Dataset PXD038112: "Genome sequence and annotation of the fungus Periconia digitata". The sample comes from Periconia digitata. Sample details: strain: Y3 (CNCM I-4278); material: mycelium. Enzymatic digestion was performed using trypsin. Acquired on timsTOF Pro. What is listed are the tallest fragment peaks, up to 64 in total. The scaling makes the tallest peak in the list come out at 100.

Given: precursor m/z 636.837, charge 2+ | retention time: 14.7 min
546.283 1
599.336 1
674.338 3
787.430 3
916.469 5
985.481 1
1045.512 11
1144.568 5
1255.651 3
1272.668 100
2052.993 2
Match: KVEELQEELR, probability 0.99
Mods: none
Molecular formula: C54H93N15O20
Theoretical neutral mass: 1271.6721 Da
Intensity explained: 96%
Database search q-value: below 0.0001
Measured neutral mass: 1271.659 Da
Peak labels: y4 (546.283) | b5 (599.336) | y5 (674.338) | y6 (787.430) | y7 (916.469) | b8 (985.481) | y8 (1045.512) | y9 (1144.568) | prec (1272.668)